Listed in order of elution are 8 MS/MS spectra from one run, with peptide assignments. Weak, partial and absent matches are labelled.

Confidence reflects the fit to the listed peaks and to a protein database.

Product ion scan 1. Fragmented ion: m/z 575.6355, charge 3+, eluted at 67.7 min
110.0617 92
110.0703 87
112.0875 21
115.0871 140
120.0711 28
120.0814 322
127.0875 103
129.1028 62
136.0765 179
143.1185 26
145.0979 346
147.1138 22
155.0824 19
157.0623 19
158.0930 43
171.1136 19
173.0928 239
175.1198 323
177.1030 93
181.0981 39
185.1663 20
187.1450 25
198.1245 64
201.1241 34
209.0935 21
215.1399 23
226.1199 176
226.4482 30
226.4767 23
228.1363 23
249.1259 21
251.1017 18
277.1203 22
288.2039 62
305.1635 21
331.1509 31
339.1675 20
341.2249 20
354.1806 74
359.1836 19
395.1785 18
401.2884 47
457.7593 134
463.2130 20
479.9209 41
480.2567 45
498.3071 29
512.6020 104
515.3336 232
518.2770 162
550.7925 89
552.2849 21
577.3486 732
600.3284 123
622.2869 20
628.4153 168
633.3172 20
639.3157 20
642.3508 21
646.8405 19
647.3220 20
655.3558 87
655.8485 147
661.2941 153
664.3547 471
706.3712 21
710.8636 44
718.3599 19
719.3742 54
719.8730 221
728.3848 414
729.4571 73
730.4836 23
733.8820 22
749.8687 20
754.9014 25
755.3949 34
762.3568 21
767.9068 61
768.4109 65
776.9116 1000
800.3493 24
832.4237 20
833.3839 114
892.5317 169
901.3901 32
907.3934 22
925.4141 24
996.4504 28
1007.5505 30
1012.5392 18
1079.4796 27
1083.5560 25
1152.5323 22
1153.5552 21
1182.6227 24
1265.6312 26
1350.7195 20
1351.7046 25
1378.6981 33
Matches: not identified

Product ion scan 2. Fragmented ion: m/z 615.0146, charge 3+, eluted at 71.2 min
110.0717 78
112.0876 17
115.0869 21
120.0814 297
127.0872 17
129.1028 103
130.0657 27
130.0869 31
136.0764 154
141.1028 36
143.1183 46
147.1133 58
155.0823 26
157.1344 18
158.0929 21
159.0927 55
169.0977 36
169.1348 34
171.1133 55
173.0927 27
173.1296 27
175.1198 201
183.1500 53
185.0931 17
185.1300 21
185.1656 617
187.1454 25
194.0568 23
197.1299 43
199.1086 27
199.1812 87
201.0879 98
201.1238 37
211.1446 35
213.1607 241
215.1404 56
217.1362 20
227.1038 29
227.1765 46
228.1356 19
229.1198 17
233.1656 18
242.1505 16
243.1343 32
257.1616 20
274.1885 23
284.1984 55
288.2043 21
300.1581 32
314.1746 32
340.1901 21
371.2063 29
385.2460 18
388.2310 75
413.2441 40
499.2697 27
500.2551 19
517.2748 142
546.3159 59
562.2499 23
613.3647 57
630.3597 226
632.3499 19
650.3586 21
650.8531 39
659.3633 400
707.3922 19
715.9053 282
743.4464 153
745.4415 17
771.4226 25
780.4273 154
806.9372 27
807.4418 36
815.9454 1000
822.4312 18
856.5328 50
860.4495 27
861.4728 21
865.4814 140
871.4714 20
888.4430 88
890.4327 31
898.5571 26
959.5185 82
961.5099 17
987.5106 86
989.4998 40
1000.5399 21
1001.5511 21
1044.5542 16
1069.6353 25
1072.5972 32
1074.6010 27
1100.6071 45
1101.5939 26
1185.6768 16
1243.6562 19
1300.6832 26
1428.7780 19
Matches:
- LVAEIPEGGVLLLENVR + a sodium ion in place of a proton (+21.982 Da) (site open) (probable, 90%)
Ions assigned: 112.0876 -> immonium R-NH3 | 143.1183 -> internal VA-CO | 158.0929 -> y1-NH3 | 171.1133 -> internal VA | 173.0927 -> internal AE-CO | 175.1198 -> y1 | 183.1500 -> internal IP-CO | 185.1656 -> a2 | 199.1812 -> internal LL-CO | 201.0879 -> internal AE | 211.1446 -> internal IP | 213.1607 -> b2 | 215.1404 -> internal EI-CO | 227.1765 -> internal LL | 243.1343 -> internal EI | 257.1616 -> y2-NH3 | 274.1885 -> y2 | 284.1984 -> b3 | 300.1581 -> internal VAE | 314.1746 -> internal AEI | 340.1901 -> internal EIP | 371.2063 -> y3-NH3 | 385.2460 -> a4 | 388.2310 -> y3 | 413.2441 -> b4 | 499.2697 -> y4-H2O | 517.2748 -> y4 | 630.3597 -> y5 | 650.3586 -> y12-H2O^2 | 650.8531 -> y12-NH3^2 | 659.3633 -> y12^2 | 707.3922 -> y13-NH3^2 | 715.9053 -> y13^2 | 743.4464 -> y6 | 771.4226 -> y14-H2O^2 | 780.4273 -> y14^2 | 806.9372 -> y15-H2O^2 | 807.4418 -> y15-H2O^2 isotope | 815.9454 -> y15^2 | 856.5328 -> y7 | 860.4495 -> a9 | 865.4814 -> y16^2 | 888.4430 -> b9 | 959.5185 -> a10 | 987.5106 -> b10 | 1069.6353 -> y10 | 1100.6071 -> b11 | 1300.6832 -> y12-NH3

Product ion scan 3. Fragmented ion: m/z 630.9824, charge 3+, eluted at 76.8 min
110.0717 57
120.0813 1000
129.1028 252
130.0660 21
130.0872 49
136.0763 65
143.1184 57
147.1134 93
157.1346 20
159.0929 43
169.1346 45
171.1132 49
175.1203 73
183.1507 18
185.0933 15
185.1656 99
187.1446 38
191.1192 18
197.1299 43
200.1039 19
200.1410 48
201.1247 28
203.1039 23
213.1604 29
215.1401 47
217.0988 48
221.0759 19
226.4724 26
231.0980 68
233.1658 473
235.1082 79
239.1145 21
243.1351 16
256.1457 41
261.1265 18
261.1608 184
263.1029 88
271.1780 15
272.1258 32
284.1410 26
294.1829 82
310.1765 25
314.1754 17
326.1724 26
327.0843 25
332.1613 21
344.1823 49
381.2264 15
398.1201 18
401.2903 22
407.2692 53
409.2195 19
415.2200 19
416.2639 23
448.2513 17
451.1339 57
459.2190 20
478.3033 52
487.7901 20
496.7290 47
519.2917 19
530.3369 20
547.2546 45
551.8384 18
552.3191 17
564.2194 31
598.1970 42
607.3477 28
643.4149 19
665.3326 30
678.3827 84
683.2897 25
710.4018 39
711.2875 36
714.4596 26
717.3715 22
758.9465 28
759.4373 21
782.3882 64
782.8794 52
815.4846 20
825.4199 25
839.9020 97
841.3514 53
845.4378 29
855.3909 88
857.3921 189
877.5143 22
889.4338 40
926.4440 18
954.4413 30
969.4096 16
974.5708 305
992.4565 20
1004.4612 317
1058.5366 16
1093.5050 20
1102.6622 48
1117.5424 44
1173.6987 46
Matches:
- IVDSFPGQSIDFFGALR, carrying a sodium ion in place of a proton (+21.982 Da) at an undetermined site (uncertain, 45%)
- something else (uncertain, 55%)
Ions assigned: 120.0813 -> immonium F | 175.1203 -> y1 | 185.1656 -> a2 | 213.1604 -> b2 | 271.1780 -> y2-NH3 | 310.1765 -> b3-H2O | 332.1613 -> internal SFP | 415.2200 -> b4 | 416.2639 -> y4 | 665.3326 -> y12^2 | 710.4018 -> y6 | 782.3882 -> y14^2 | 839.9020 -> y15^2 | 889.4338 -> y16^2

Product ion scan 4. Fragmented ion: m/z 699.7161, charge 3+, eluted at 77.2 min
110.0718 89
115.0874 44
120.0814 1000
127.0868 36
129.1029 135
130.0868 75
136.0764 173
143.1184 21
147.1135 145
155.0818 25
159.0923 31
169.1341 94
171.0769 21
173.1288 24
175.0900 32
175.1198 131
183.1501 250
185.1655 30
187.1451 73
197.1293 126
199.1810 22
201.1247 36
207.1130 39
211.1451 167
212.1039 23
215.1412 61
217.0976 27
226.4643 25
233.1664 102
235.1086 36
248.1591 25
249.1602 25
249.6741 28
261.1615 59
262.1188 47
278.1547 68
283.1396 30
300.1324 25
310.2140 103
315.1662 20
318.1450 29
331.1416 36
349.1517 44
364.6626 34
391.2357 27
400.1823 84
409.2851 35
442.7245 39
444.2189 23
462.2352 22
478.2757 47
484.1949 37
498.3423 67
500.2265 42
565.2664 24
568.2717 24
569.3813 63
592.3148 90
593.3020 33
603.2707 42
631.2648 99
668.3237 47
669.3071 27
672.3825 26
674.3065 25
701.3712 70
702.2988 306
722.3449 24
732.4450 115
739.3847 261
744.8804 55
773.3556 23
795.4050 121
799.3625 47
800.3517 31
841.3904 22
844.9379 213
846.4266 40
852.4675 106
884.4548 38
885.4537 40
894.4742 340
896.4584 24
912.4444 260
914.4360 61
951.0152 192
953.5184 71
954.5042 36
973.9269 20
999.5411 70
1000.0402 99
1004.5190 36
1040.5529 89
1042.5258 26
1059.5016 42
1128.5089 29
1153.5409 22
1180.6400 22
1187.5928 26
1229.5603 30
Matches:
- VPIVVTGNDFSTLYAPLIR with a sodium ion in place of a proton (+21.982 Da); the site is not settled (probable, 90%)
Ions assigned: 120.0814 -> immonium F | 136.0764 -> immonium Y | 169.1341 -> a2 | 175.1198 -> y1 | 197.1293 -> b2 | 249.6741 -> y4^2 | 310.2140 -> b3 | 409.2851 -> b4 | 498.3423 -> y4 | 569.3813 -> y5 | 732.4450 -> y6 | 744.8804 -> y13^2 | 795.4050 -> y14^2 | 844.9379 -> y15^2 | 894.4742 -> y16^2 | 951.0152 -> y17^2 | 999.5411 -> y18^2 | 1000.0402 -> y18^2 isotope

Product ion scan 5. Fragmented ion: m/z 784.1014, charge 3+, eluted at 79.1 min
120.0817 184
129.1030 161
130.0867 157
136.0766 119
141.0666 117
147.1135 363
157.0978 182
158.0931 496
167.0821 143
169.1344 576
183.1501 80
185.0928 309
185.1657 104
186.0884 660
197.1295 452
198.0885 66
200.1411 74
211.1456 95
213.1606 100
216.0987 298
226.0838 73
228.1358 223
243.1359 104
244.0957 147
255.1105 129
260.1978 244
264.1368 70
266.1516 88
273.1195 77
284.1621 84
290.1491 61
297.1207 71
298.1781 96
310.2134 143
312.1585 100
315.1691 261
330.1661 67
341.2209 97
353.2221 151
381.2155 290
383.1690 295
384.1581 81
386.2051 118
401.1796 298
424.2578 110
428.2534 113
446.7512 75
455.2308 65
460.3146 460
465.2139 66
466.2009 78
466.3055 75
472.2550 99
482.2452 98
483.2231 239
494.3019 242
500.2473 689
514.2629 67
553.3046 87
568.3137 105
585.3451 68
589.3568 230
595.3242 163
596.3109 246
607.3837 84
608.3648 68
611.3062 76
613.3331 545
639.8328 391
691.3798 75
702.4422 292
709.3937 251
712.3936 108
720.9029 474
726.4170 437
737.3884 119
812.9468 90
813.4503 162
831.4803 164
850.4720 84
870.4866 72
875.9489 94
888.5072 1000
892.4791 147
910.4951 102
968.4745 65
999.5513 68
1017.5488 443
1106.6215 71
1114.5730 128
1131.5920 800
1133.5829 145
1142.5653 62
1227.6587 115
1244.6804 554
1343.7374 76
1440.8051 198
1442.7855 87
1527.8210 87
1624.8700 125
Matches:
- NASQVILPSPVLNEGELESLLK (secure, 99%)
Ions assigned: 129.1030 -> y1-H2O | 130.0867 -> y1-NH3 | 147.1135 -> y1 | 157.0978 -> internal PS-CO | 158.0931 -> a2 | 167.0821 -> internal PS-H2O | 169.1344 -> internal PV-CO | 183.1501 -> internal LP-CO | 185.0928 -> internal PS | 185.1657 -> internal VI-CO | 186.0884 -> b2 | 197.1295 -> internal PV | 198.0885 -> internal SQ-H2O | 200.1411 -> internal QV-CO | 211.1456 -> internal LP | 213.1606 -> internal VI | 216.0987 -> internal SQ | 226.0838 -> internal NE-H2O | 228.1358 -> internal QV | 243.1359 -> internal EL | 244.0957 -> internal NE | 255.1105 -> b3-H2O | 260.1978 -> y2 | 266.1516 -> internal SPV-H2O | 273.1195 -> b3 | 284.1621 -> internal SPV | 298.1781 -> internal LPS | 310.2134 -> internal PVL | 312.1585 -> internal LES-H2O | 315.1691 -> internal SQV | 330.1661 -> internal LES | 341.2209 -> internal QVI | 381.2155 -> internal PSPV | 383.1690 -> b4-H2O | 386.2051 -> internal ASQV | 401.1796 -> b4 | 424.2578 -> internal PVLN | 428.2534 -> internal SQVI | 460.3146 -> y4 | 472.2550 -> a5 | 483.2231 -> b5-NH3 | 494.3019 -> internal PSPVL | 500.2473 -> b5 | 589.3568 -> y5 | 595.3242 -> b6-H2O | 596.3109 -> b6-NH3 | 613.3331 -> b6 | 702.4422 -> y6 | 709.3937 -> b7-NH3 | 712.3936 -> y13-NH3^2 | 720.9029 -> y13^2 | 726.4170 -> b7 | 812.9468 -> y15^2 | 813.4503 -> y15^2 isotope | 831.4803 -> y7 | 888.5072 -> y8 | 910.4951 -> b9 | 1017.5488 -> y9 | 1106.6215 -> b11 | 1114.5730 -> y10-NH3 | 1131.5920 -> y10 | 1227.6587 -> y11-NH3 | 1244.6804 -> y11 | 1343.7374 -> y12 | 1440.8051 -> y13 | 1527.8210 -> y14 | 1624.8700 -> y15

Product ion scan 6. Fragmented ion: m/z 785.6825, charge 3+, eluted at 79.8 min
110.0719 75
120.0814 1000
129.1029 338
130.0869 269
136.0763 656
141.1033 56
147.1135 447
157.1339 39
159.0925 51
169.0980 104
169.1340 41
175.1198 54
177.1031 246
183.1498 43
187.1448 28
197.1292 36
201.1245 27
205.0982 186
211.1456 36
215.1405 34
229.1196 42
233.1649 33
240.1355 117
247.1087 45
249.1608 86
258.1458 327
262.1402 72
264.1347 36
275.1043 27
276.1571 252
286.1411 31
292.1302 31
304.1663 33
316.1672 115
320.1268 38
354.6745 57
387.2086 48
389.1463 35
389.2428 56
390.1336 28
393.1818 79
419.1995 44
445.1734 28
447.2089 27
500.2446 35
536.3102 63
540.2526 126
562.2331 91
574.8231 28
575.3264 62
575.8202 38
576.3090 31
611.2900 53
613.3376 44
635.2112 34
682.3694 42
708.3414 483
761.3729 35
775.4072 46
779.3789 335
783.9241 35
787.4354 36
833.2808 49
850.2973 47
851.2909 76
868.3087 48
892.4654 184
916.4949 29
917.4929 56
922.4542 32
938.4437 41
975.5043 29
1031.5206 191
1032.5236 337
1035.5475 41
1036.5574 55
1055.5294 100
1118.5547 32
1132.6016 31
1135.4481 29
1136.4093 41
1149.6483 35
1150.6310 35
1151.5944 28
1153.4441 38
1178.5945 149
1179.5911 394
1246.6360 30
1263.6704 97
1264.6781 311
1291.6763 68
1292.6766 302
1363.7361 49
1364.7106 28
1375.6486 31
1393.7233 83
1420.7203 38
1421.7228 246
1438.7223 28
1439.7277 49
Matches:
- QYN(+0.98)MDNTLDGFYIAPAFMDK (probable, 85%)
- QYNMDN(+0.98)TLDGFYIAPAFMDK (outside chance, 10%)
Ions assigned, assuming the first: 120.0814 -> immonium F | 129.1029 -> y1-H2O | 130.0869 -> y1-NH3 | 136.0763 -> immonium Y | 141.1033 -> internal AP-CO | 147.1135 -> y1 | 169.0980 -> internal AP | 177.1031 -> internal GF-CO | 187.1448 -> internal TL-CO | 197.1292 -> internal TL-H2O | 201.1245 -> internal LD-CO | 205.0982 -> internal GF | 215.1405 -> internal TL | 229.1196 -> internal LD | 240.1355 -> internal APA | 262.1402 -> y2 | 264.1347 -> a2 | 275.1043 -> b2-NH3 | 286.1411 -> internal LDG | 292.1302 -> b2 | 316.1672 -> internal PAF | 320.1268 -> internal DGF | 354.6745 -> y6^2 | 389.1463 -> b3-H2O | 390.1336 -> b3-NH3 | 393.1818 -> y3 | 447.2089 -> internal PAFM | 540.2526 -> y4 | 562.2331 -> internal PAFMD | 611.2900 -> y5 | 635.2112 -> b5-H2O | 708.3414 -> y6 | 761.3729 -> y7-H2O | 779.3789 -> y7 | 850.2973 -> b7-H2O | 851.2909 -> b7-NH3 | 868.3087 -> b7 | 892.4654 -> y8 | 1055.5294 -> y9 | 1135.4481 -> b10-H2O | 1153.4441 -> b10

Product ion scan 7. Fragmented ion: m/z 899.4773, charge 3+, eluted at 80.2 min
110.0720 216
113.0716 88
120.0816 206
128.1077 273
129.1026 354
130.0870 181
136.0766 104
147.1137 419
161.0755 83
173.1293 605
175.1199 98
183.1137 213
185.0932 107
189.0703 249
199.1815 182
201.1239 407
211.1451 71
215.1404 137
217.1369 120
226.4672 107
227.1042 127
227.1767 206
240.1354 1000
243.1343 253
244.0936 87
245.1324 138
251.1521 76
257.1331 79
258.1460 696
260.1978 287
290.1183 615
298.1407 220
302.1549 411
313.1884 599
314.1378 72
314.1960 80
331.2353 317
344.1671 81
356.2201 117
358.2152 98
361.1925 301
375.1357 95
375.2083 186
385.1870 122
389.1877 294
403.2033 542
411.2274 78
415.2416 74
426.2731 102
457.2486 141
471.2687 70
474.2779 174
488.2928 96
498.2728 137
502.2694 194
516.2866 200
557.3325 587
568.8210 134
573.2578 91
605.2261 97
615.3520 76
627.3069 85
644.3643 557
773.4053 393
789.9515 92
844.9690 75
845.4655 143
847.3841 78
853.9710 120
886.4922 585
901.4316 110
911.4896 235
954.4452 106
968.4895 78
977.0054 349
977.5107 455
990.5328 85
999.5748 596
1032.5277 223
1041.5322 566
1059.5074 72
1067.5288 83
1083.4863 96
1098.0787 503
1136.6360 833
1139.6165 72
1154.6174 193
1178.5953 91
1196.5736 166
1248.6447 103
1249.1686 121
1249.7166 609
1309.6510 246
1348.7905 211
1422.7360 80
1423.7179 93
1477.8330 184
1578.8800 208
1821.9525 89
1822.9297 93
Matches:
- VTGMLLEMDQTEVLHLLESPEALK (probable, 90%)
Ions assigned: 110.0720 -> immonium H | 129.1026 -> y1-H2O | 130.0870 -> y1-NH3 | 147.1137 -> y1 | 161.0755 -> internal GM-CO | 173.1293 -> a2 | 183.1137 -> b2-H2O | 185.0932 -> internal SP | 189.0703 -> internal GM | 199.1815 -> internal LL-CO | 201.1239 -> b2 | 215.1404 -> internal LE-CO | 217.1369 -> internal ML-CO | 227.1042 -> internal PE | 227.1767 -> internal LL | 240.1354 -> b3-H2O | 243.1343 -> internal LE | 244.0936 -> internal DQ | 245.1324 -> internal ML | 251.1521 -> internal LH | 258.1460 -> b3 | 260.1978 -> y2 | 290.1183 -> internal TGM | 298.1407 -> internal PEA | 302.1549 -> internal GML | 314.1378 -> internal ESP | 331.2353 -> y3 | 356.2201 -> internal LLE | 358.2152 -> internal MLL | 361.1925 -> a4 | 375.1357 -> internal MDQ | 389.1877 -> b4 | 403.2033 -> internal TGML | 411.2274 -> internal PEAL | 415.2416 -> internal GMLL | 474.2779 -> a5 | 502.2694 -> b5 | 557.3325 -> y5 | 568.8210 -> y10^2 | 615.3520 -> b6 | 644.3643 -> y6 | 773.4053 -> y7 | 789.9515 -> y14^2 | 844.9690 -> y15-H2O^2 | 845.4655 -> y15-NH3^2 | 853.9710 -> y15^2 | 886.4922 -> y8 | 911.4896 -> y16^2 | 968.4895 -> y17-NH3^2 | 977.0054 -> y17^2 | 977.5107 -> y17^2 isotope | 999.5748 -> y9 | 1032.5277 -> y18-H2O^2 | 1041.5322 -> y18^2 | 1098.0787 -> y19^2 | 1136.6360 -> y10 | 1154.6174 -> y20^2 | 1248.6447 -> y22^2 | 1249.7166 -> y11 | 1348.7905 -> y12 | 1477.8330 -> y13 | 1578.8800 -> y14 | 1821.9525 -> y16

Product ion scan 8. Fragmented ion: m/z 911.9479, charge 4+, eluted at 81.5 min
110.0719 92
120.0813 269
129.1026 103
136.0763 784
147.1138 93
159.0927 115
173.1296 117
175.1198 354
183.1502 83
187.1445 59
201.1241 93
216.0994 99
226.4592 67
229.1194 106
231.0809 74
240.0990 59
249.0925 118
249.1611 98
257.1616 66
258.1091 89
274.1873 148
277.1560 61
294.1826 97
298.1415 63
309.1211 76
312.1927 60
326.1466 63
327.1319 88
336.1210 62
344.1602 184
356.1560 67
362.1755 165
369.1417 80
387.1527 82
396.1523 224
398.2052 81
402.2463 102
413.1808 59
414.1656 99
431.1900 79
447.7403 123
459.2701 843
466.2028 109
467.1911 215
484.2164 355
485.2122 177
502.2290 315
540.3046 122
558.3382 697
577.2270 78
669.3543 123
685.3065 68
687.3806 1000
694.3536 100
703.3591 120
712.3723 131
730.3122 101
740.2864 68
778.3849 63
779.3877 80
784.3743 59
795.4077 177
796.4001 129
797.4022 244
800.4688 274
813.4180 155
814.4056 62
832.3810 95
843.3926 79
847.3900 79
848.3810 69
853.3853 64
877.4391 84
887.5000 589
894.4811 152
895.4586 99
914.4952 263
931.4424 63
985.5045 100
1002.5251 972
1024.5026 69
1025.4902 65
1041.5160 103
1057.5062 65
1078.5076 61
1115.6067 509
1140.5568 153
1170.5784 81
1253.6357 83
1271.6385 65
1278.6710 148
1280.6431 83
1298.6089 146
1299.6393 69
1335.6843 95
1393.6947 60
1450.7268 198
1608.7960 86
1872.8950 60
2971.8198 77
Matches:
- QSQSAPLTVEEQIM(+15.99)TIYTGTN(+0.98)GYLDSLEVGQVR (probable, 90%)
Ions assigned: 136.0763 -> immonium Y | 173.1296 -> internal TV-CO | 175.1198 -> y1 | 201.1241 -> internal TV | 216.0994 -> b2 | 229.1194 -> internal VE | 231.0809 -> internal M(+15.99)T-H2O | 240.0990 -> internal EQ-H2O | 249.0925 -> internal M(+15.99)T | 249.1611 -> internal IY-CO | 257.1616 -> y2-NH3 | 258.1091 -> internal EQ | 274.1873 -> y2 | 277.1560 -> internal IY | 294.1826 -> internal PLT-H2O | 312.1927 -> internal PLT | 326.1466 -> b3-H2O | 327.1319 -> b3-NH3 | 336.1210 -> internal N(+0.98)GY | 344.1602 -> b3 | 362.1755 -> internal IM(+15.99)T | 369.1417 -> internal EEQ-H2O | 387.1527 -> internal EEQ | 402.2463 -> y3 | 413.1808 -> b4-H2O | 414.1656 -> b4-NH3 | 431.1900 -> b4 | 459.2701 -> y4 | 484.2164 -> b5-H2O | 502.2290 -> b5 | 540.3046 -> internal PLTVE | 558.3382 -> y5 | 687.3806 -> y6 | 694.3536 -> b7-H2O | 712.3723 -> b7 | 795.4077 -> b8-H2O | 800.4688 -> y7 | 813.4180 -> b8 | 887.5000 -> y8 | 894.4811 -> b9-H2O | 895.4586 -> b9-NH3 | 985.5045 -> y9-NH3 | 1002.5251 -> y9 | 1024.5026 -> b10-NH3 | 1041.5160 -> b10 | 1115.6067 -> y10 | 1170.5784 -> b11 | 1278.6710 -> y11 | 1298.6089 -> b12 | 1335.6843 -> y12 | 1393.6947 -> b13-H2O | 1450.7268 -> y13 | 1608.7960 -> y15 | 1872.8950 -> y17

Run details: The peptides come from proteins digested with trypsin. Precursor fragmentation: HCD.